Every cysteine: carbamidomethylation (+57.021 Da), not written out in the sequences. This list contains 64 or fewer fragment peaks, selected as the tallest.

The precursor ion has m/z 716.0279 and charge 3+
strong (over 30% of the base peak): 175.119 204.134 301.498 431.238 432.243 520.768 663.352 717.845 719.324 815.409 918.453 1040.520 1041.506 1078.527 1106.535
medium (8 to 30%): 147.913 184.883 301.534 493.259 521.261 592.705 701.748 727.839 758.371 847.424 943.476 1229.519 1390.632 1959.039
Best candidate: SRTLASSTSQSPQGGAQAGAGAR (0.60)
Fragment annotation: 175.119 is y(1), 431.238 is y(5), 815.409 is y(10), 943.476 is y(11), 1040.520 is y(12), 520.768 is y(12) 2+, 1106.535 is b(11)

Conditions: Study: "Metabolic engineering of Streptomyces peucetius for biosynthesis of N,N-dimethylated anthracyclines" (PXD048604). Species sampled: Streptomyces peucetius subsp. caesius. Protease: trypsin. Fragment spectra were generated by HCD and measured on Q Exactive HF.